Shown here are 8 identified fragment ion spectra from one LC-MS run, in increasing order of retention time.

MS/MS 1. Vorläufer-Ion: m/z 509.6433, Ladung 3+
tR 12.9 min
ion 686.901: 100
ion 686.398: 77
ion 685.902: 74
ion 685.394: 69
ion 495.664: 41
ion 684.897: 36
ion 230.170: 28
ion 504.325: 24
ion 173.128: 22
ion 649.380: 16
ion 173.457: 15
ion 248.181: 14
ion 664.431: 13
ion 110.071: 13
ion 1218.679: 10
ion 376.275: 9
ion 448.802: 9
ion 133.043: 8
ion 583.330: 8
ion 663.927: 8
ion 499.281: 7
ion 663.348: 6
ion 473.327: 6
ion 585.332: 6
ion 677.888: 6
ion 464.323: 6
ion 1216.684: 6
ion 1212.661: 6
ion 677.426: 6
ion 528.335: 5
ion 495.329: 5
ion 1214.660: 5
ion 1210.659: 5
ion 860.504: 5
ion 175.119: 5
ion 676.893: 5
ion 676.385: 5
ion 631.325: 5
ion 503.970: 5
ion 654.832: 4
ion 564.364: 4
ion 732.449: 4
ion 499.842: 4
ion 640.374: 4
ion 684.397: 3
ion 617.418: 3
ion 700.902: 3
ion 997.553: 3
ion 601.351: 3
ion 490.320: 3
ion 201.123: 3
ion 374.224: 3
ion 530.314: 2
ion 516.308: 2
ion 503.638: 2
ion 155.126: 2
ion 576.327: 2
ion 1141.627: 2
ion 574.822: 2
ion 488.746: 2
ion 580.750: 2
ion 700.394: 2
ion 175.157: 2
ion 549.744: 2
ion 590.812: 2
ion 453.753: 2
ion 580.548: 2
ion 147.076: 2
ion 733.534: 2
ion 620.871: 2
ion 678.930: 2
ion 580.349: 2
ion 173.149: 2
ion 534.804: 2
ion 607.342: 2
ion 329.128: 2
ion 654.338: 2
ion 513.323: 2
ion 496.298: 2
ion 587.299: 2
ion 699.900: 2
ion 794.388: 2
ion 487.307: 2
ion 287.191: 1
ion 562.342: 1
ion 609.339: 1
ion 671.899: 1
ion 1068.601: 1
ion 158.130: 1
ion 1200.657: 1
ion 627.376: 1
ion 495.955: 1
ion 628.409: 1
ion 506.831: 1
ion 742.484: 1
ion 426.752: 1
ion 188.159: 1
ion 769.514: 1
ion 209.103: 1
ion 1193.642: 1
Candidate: [TMT6plex]-GSQEYK[TMT6plex]K[TMT6plex] [very likely, 90%]
Calculated monoisotopic mass: 1525.9073 Da | Explained intensity: 9%
Peaks accounted for:
ion	m/z
y1	376.275
y2	733.534
y3++	448.802
y4++	513.323
y6++	620.871
b1	287.191
b2	374.224
b4	631.325
b5	794.388
b6++	576.327
prec-H2O+++	503.638
prec-NH3+++	503.970
cleaved tag	230.170

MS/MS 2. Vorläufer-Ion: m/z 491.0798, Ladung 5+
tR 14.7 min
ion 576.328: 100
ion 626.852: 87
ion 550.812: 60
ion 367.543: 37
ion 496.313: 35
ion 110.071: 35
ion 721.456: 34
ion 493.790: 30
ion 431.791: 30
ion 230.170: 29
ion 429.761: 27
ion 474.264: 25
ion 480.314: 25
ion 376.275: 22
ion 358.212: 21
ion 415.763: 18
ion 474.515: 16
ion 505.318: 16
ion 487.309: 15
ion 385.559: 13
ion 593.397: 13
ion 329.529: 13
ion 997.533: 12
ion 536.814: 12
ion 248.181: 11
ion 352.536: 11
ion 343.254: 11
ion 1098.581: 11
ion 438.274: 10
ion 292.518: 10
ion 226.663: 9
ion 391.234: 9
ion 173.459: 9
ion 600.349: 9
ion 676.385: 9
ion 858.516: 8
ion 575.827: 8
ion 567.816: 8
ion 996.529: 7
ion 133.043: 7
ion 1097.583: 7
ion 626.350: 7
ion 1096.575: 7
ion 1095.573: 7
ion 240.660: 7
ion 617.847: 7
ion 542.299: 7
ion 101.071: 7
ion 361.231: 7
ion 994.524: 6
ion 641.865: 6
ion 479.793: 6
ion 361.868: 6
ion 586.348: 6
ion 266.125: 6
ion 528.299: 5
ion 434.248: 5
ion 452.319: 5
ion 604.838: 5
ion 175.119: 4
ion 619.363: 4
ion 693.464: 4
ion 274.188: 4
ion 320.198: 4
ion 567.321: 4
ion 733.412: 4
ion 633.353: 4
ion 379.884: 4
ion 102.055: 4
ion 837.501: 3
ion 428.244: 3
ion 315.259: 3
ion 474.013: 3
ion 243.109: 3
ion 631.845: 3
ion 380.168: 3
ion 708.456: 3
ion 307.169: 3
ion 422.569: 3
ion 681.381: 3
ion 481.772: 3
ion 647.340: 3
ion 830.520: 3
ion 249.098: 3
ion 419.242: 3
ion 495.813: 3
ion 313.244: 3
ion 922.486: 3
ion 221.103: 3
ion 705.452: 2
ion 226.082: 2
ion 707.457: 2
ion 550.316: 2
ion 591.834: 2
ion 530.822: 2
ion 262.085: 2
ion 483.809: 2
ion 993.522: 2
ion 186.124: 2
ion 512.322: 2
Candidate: [TMT6plex]-LHLQHQNVTC[Carbamidomethyl]EK[TMT6plex]EK[TMT6plex] [near certain, 99%]
Calculated monoisotopic mass: 2450.3672 Da | Explained intensity: 67%
Peaks accounted for:
ion	m/z
y1	376.275
y2	505.318
y3++	431.791
y4++	496.313
y5++	576.328
y6++	626.852
y7++	676.385
y8++	733.412
b1	343.254
b2	480.314
b2++	240.660
b3	593.397
b4	721.456
b4++	361.231
b5	858.516
b5++	429.761
b6++	493.790
b6+++	329.529
b7++	550.812
b7+++	367.543
b8++	600.349
b9+++	434.248
y2-H2O	487.309
y5-H2O++	567.321
y5-NH3++	567.816
y6-H2O++	617.847
b7-NH3++	542.299
b8-NH3++	591.834
b9-H2O++	641.865
a1	315.259
a2	452.319
a4	693.464
a5	830.520
int QN	243.109
int TC[Carbamidomethyl]	262.085
int QH	266.125
int HQN	380.168
int C[Carbamidomethyl]EK[TMT6plex]	647.340
immonium Q	101.071
immonium E	102.055
immonium H	110.071
immonium C(cam)	133.043
cleaved tag	230.170

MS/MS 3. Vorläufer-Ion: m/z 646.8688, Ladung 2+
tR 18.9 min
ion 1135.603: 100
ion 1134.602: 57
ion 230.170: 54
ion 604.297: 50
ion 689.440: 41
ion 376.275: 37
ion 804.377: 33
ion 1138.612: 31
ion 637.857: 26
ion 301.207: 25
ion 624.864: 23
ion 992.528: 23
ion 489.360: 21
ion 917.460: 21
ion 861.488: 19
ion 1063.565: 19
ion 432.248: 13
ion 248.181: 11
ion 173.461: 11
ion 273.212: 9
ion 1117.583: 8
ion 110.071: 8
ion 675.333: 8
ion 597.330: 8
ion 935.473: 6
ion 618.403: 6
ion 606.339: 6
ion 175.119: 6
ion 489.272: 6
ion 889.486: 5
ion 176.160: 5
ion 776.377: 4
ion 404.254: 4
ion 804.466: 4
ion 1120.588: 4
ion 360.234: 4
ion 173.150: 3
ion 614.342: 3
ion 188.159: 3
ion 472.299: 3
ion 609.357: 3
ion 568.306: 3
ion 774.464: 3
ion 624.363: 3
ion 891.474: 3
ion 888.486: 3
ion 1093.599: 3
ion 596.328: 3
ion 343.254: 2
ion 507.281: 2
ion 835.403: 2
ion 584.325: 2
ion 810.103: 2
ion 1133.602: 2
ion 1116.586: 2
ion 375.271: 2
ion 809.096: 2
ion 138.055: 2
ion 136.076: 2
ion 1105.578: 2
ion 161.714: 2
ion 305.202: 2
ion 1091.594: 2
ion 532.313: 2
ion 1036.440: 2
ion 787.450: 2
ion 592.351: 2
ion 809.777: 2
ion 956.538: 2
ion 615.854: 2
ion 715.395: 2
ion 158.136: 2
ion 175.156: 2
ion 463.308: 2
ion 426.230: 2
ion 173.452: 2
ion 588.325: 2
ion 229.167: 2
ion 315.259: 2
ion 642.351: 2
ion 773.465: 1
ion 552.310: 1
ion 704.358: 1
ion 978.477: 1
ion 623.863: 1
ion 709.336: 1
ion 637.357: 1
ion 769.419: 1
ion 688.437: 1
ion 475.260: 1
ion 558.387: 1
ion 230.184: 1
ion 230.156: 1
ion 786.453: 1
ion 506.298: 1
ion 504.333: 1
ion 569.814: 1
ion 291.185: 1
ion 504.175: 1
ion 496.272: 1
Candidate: [TMT6plex]-AMGDAEIK[TMT6plex] [near certain, 99%]
Calculated monoisotopic mass: 1291.7212 Da | Explained intensity: 48%
Peaks accounted for:
ion	m/z
y1	376.275
y2	489.360
y3	618.403
y4	689.440
y5	804.466
y6	861.488
y7	992.528
b1	301.207
b2	432.248
b3	489.272
b4	604.297
b5	675.333
b6	804.377
b7	917.460
y5-H2O	786.453
a1	273.212
a2	404.254
a6	776.377
prec-H2O++	637.857
cleaved tag	230.170

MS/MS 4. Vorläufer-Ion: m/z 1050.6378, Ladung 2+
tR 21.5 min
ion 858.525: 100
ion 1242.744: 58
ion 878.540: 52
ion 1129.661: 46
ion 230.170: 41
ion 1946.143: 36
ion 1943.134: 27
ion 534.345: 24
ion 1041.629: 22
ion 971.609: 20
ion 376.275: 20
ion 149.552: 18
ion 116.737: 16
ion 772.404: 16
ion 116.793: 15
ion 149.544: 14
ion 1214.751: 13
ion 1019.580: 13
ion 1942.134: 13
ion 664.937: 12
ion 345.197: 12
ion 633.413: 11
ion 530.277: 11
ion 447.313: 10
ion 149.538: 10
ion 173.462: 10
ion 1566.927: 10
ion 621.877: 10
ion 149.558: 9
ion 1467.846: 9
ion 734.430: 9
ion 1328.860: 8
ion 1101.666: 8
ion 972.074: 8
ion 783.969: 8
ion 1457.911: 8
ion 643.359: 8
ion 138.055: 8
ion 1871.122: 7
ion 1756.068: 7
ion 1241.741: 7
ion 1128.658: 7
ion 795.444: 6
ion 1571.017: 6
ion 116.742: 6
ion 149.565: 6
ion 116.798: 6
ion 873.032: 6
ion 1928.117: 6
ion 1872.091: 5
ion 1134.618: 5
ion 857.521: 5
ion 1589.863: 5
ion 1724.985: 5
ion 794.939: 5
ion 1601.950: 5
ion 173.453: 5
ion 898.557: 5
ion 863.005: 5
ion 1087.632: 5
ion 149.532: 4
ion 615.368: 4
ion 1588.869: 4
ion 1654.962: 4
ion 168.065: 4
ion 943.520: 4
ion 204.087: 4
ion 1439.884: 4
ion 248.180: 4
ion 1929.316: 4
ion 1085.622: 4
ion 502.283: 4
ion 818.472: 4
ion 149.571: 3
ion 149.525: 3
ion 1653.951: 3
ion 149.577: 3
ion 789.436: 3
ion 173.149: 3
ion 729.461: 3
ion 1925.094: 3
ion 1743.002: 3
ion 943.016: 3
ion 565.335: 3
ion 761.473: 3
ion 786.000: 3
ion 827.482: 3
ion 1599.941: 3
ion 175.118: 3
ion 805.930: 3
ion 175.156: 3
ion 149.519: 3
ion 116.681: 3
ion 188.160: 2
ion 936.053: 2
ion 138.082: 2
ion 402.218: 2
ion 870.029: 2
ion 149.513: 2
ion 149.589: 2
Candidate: [TMT6plex]-DGQLEK[TMT6plex]LPQVSAK[TMT6plex] [near certain, 99%]
Calculated monoisotopic mass: 2099.2559 Da | Explained intensity: 60%
Peaks accounted for:
ion	m/z
y1	376.275
y2	447.313
y3	534.345
y4	633.413
y5	761.473
y6	858.525
y7	971.609
y8	1328.860
y8++	664.937
y9	1457.911
y9++	729.461
y10++	786.000
y12	1756.068
y12++	878.540
b1	345.197
b2	402.218
b3	530.277
b4	643.359
b5	772.404
b6	1129.661
b6++	565.335
b7	1242.744
b7++	621.877
b9	1467.846
b9++	734.430
b10	1566.927
b10++	783.969
b11	1653.951
b11++	827.482
b12	1724.985
b12++	863.005
y12-NH3++	870.029
b11-H2O++	818.472
a3	502.283
a4	615.368
a6	1101.666
a7	1214.751
prec-H2O++	1041.629
cleaved tag	230.170
b11 13C	1654.962

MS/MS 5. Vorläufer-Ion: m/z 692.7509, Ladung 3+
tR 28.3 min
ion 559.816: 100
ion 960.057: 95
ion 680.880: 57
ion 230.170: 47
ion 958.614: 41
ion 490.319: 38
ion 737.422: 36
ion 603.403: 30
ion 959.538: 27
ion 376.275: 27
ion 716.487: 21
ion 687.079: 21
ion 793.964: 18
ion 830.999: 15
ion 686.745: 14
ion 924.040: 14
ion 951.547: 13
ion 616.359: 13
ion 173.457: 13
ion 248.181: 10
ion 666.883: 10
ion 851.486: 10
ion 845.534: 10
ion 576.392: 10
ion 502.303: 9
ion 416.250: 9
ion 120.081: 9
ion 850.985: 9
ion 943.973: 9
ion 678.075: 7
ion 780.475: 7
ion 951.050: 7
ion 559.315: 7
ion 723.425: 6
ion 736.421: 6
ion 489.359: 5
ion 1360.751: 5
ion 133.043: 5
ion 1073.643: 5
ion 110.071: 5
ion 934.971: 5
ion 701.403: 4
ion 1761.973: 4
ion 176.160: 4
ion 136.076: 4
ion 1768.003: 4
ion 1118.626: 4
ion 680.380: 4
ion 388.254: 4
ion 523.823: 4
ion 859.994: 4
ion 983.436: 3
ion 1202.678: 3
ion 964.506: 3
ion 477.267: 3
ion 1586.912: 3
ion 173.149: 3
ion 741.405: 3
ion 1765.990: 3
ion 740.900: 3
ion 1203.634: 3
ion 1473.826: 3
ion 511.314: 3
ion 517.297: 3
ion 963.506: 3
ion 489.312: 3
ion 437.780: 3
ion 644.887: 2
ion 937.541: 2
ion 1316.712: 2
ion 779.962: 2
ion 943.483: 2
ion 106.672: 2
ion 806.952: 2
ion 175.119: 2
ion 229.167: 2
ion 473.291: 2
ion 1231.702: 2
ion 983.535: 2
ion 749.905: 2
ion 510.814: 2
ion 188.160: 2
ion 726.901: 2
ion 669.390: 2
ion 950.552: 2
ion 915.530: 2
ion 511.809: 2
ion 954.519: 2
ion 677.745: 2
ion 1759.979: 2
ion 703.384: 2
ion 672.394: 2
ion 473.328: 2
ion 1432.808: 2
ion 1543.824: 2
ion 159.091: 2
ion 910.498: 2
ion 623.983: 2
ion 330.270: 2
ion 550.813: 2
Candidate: [TMT6plex]-WTK[TMT6plex]EDLELINK[TMT6plex] [near certain, 99%]
Calculated monoisotopic mass: 2075.2235 Da | Explained intensity: 60%
Peaks accounted for:
ion	m/z
y1	376.275
y2	490.319
y3	603.403
y4	716.487
y5	845.534
y6	958.614
y7	1073.643
y8	1202.678
y9++	780.475
y10++	830.999
b1	416.250
b2	517.297
b3++	437.780
b4++	502.303
b5	1118.626
b5++	559.816
b6	1231.702
b6++	616.359
b7	1360.751
b7++	680.880
b8	1473.826
b8++	737.422
b9	1586.912
b9++	793.964
b10++	850.985
y2-NH3	473.291
b5-H2O++	550.813
a1	388.254
prec-H2O+++	686.745
prec-NH3+++	687.079
int TK[TMT6plex]ED	703.384
immonium W	159.091
cleaved tag	230.170
b10++ 13C	851.486

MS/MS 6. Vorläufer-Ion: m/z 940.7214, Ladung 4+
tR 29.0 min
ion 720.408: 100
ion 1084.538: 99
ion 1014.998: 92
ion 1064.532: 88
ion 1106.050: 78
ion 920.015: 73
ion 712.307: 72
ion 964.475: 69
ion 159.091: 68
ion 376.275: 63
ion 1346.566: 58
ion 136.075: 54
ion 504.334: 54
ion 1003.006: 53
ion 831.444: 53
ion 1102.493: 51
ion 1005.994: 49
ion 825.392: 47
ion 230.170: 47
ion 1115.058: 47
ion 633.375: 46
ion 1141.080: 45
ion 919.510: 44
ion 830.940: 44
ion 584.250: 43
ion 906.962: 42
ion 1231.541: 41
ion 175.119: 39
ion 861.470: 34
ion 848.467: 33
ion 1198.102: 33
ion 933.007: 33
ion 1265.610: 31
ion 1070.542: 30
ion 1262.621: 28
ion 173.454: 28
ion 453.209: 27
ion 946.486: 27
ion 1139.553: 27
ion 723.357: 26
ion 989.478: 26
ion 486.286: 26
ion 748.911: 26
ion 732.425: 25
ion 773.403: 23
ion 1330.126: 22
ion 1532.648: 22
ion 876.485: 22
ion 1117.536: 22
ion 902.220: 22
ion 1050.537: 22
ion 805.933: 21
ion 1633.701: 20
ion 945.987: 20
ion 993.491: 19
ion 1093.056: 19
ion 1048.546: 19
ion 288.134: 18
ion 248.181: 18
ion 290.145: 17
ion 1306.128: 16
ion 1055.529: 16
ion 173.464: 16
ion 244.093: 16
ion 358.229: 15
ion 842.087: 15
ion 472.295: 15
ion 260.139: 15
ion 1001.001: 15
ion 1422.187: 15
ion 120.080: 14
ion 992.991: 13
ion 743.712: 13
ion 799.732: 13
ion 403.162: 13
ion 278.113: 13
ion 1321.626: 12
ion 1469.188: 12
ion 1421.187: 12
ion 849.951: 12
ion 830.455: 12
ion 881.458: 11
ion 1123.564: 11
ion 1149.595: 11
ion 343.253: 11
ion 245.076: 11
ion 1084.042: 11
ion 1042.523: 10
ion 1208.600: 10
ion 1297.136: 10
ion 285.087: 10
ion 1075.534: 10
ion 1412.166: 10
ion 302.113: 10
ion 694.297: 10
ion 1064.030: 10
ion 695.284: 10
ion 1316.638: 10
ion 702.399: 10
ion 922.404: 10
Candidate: [TMT6plex]-IEWDTDQWK[TMT6plex]TENYINESTEAQSEQK[TMT6plex] [near certain, 99%]
Calculated monoisotopic mass: 3758.8520 Da | Explained intensity: 39%
Peaks accounted for:
ion	m/z
y1	376.275
y2	504.334
y3	633.375
y4	720.408
y5	848.467
y6	919.510
y7	1048.546
y8	1149.595
b1	343.253
b2	472.295
b4	773.403
b6	989.478
b7	1117.536
b9++	830.940
b10++	881.458
b11++	945.987
b12++	1003.006
b13++	1084.538
b14++	1141.080
b15++	1198.102
b16++	1262.621
b17++	1306.128
b19++	1421.187
y4-H2O	702.399
y5-H2O	830.455
y5-NH3	831.444
b13-H2O++	1075.534
b17-H2O++	1297.136
b19-H2O++	1412.166
int WDT	403.162
immonium Y	136.075
immonium W	159.091
cleaved tag	230.170
b11++ 13C	946.486
Probably co-isolated: [TMT6plex]-QQFVEYDK[TMT6plex]NSDDTVTWDEYNIQMYDR [z=4] - y1 175.119, y2 290.145, y3 453.209, b2 486.286, y4 584.250, y5 712.307, b4 732.425, y6 825.392, b5 861.470, y8 1102.493, b7 1139.553, y9 1231.541, y10 1346.566, y11 1532.648, y12 1633.701

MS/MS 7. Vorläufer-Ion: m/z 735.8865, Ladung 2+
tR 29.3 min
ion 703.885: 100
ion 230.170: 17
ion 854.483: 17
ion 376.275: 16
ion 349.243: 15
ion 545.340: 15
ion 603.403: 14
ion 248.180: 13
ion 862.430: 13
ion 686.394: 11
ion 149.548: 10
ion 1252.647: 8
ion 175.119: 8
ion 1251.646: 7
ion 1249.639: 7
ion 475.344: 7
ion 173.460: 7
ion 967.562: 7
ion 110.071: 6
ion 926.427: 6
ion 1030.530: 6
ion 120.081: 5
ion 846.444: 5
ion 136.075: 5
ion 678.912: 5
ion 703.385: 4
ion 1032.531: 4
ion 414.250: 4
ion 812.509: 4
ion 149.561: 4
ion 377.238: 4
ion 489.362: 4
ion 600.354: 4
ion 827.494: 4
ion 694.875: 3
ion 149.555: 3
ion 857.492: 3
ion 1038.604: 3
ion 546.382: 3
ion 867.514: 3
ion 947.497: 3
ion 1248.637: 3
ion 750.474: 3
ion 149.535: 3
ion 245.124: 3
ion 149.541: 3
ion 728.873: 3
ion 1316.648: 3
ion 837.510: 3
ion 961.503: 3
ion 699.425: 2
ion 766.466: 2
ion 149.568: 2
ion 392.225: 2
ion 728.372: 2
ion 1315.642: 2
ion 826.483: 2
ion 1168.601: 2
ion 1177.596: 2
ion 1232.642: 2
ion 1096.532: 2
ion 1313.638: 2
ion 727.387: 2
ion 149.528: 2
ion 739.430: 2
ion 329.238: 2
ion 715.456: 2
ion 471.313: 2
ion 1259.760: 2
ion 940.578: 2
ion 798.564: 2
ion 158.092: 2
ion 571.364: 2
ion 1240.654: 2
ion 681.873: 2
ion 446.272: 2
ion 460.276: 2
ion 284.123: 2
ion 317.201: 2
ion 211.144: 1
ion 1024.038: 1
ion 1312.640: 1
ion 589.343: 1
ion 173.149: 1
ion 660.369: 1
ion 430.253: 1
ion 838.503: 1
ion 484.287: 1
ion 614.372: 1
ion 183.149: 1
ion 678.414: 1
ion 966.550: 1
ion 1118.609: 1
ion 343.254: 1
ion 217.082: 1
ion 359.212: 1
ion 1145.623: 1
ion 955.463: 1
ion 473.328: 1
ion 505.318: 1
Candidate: [TMT6plex]-FM[Oxidation]TWDVALSR [very likely, 90%]
Calculated monoisotopic mass: 1469.7540 Da | Explained intensity: 44%
Peaks accounted for:
ion	m/z
y1	175.119
y4	446.272
y5	545.340
y6	660.369
y7	846.444
y8	947.497
b1	377.238
b5	926.427
b7	1096.532
y1-NH3	158.092
y2-NH3	245.124
y9-CH4SO	1030.530
b2-CH4SO	460.276
b5-CH4SO	862.430
b6-CH4SO	961.503
b7-CH4SO	1032.531
b8-CH4SO	1145.623
b9-CH4SO	1232.642
a1	349.243
prec-CH4SO++	703.885
immonium F	120.081
cleaved tag	230.170

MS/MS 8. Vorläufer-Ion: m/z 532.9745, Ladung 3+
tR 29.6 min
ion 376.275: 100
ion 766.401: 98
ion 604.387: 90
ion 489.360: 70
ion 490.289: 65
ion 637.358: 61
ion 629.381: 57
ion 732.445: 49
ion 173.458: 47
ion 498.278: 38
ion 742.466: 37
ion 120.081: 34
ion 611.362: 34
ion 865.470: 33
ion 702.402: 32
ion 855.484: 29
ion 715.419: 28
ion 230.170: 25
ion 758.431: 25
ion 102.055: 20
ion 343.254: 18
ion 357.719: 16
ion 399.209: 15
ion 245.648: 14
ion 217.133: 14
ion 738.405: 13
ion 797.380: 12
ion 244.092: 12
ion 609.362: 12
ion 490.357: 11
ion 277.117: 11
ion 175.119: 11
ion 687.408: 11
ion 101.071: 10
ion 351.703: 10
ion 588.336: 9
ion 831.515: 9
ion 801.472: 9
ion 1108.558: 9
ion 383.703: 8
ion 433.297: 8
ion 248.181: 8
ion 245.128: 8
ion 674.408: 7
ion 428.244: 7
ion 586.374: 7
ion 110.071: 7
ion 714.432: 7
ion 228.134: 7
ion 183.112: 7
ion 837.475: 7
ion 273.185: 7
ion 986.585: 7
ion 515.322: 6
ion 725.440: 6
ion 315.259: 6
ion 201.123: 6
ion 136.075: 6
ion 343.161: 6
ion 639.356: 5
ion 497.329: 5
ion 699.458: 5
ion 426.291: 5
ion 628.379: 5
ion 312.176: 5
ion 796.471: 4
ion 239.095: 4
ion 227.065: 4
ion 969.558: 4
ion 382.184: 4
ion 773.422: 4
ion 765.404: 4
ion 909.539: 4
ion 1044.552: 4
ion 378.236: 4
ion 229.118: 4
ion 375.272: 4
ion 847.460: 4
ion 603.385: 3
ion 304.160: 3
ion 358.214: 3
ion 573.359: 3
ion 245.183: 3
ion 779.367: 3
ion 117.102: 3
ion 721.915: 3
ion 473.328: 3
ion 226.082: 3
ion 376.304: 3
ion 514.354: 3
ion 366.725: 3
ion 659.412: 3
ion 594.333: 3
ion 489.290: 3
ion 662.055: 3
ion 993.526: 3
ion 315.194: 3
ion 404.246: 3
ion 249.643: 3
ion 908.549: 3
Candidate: [TMT6plex]-IM[Oxidation]FEVQDLK[TMT6plex] [near certain, 99%]
Calculated monoisotopic mass: 1595.8999 Da | Explained intensity: 61%
Peaks accounted for:
ion	m/z
y1	376.275
y2	489.360
y2++	245.183
y3	604.387
y4	732.445
y4++	366.725
y5	831.515
b1	343.254
b2	490.289
b3	637.358
b4	766.401
b5	865.470
b6	993.526
b7	1108.558
y3-H2O	586.374
y4-H2O	714.432
y4-NH3	715.419
y4-H2O++	357.719
y4-NH3++	358.214
b2-CH4SO	426.291
b3-CH4SO	573.359
b4-CH4SO	702.402
b5-CH4SO	801.472
b5-H2O	847.460
b7-CH4SO	1044.552
a1	315.259
a3	609.362
a4	738.405
a5	837.475
int EV-CO	201.123
int VQ	228.134
int EV	229.118
int QD	244.092
int FE	277.117
int VQD	343.161
immonium Q	101.071
immonium E	102.055
immonium F	120.081
cleaved tag	230.170

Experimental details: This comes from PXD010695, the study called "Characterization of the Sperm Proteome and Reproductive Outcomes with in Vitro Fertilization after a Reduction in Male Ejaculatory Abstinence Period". The material is from Homo sapiens. Sample conditions: material: sperm from semen; clinical group: normal. Protein digestion was performed with trypsin. MS instrument: Orbitrap Fusion | fragmentation: HCD.